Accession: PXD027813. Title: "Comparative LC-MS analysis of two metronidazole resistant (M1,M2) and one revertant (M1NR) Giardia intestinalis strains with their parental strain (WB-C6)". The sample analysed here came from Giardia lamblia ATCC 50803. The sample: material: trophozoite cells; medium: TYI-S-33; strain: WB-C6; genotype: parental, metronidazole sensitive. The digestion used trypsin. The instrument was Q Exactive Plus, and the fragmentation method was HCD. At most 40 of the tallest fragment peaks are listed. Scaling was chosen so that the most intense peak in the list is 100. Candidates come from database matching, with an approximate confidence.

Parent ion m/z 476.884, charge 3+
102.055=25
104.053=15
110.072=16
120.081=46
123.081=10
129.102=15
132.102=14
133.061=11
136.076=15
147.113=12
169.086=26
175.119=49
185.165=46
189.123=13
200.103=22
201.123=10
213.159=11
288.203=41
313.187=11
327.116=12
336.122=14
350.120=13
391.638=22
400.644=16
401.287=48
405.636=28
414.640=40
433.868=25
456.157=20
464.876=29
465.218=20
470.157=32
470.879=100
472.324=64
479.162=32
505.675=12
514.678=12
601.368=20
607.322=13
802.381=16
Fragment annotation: 175.119 = y1, 288.203 = y2, 401.287 = y3, 472.324 = y4, 601.368 = y5, 433.868 = y11³⁺, 102.055 = a1, 470.879 = parent-H2O³⁺, 104.053 = immonium M
Peptide call: EGMLTEEEALLR + a calcium ion in place of two protons (+37.947 Da) (site open)
Conf.: about even, 40%